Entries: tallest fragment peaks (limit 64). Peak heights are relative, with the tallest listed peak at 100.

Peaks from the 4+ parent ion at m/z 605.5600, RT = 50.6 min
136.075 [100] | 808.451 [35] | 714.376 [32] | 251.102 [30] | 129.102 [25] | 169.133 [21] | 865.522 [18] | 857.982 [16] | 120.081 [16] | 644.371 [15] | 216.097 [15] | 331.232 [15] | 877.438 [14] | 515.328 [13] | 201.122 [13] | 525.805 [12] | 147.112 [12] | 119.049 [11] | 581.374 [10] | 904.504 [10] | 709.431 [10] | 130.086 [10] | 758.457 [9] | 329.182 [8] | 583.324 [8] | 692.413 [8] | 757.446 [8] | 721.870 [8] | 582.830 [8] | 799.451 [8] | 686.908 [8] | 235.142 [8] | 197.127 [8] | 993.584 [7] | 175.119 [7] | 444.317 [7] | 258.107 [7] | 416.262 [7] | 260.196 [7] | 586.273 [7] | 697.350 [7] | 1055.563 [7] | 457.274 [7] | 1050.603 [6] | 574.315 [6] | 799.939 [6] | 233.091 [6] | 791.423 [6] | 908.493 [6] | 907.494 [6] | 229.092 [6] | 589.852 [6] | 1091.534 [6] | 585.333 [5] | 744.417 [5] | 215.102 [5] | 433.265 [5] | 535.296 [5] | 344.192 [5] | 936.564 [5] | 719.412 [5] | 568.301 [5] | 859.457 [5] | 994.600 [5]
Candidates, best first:
#1 KSQIQEYVDYN[Deamidated]GGAGVQHIALK, 70%
#2 KSQIQEYVDYNGGAGVQHIALK via the M+1 peak, 30%
Observed mass: 2418.211 Da
Annotation (best match):
136.075 [100] "imm. Y" | 808.451 [35] "n/a" | 714.376 [32] "b6" | 251.102 [30] "n/a" | 129.102 [25] "y1-H2O" | 169.133 [21] "n/a" | 865.522 [18] "y8" | 857.982 [16] "n/a" | 120.081 [16] "n/a" | 644.371 [15] "n/a" | 216.097 [15] "internal SQ" | 331.232 [15] "y3" | 877.438 [14] "b7" | 515.328 [13] "n/a" | 201.122 [13] "n/a" | 525.805 [12] "y11 2+" | 147.112 [12] "y1" | 119.049 [11] "n/a" | 581.374 [10] "y5" | 904.504 [10] "n/a" | 709.431 [10] "y6" | 130.086 [10] "y1-NH3" | 758.457 [9] "n/a" | 329.182 [8] "internal SQI" | 583.324 [8] "y12 2+" | 692.413 [8] "y6-NH3" | 757.446 [8] "n/a" | 721.870 [8] "n/a" | 582.830 [8] "n/a" | 799.451 [8] "n/a" | 686.908 [8] "n/a" | 235.142 [8] "n/a" | 197.127 [8] "n/a" | 993.584 [7] "y10" | 175.119 [7] "n/a" | 444.317 [7] "y4" | 258.107 [7] "internal QE" | 416.262 [7] "n/a" | 260.196 [7] "y2" | 586.273 [7] "n/a" | 697.350 [7] "b6-NH3" | 1055.563 [7] "n/a" | 457.274 [7] "b4" | 1050.603 [6] "y11" | 574.315 [6] "n/a" | 799.939 [6] "n/a" | 233.091 [6] "n/a" | 791.423 [6] "n/a" | 908.493 [6] "n/a" | 907.494 [6] "n/a" | 229.092 [6] "n/a" | 589.852 [6] "n/a" | 1091.534 [6] "b9" | 585.333 [5] "b5" | 744.417 [5] "n/a" | 215.102 [5] "internal VD" | 433.265 [5] "y8 2+" | 535.296 [5] "n/a" | 344.192 [5] "b3" | 936.564 [5] "y9" | 719.412 [5] "n/a" | 568.301 [5] "b5-NH3" | 859.457 [5] "n/a" | 994.600 [5] "n/a"

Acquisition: Organism: Homo sapiens. Protease for the digest: trypsin. Tandem mass spectra were obtained by HCD.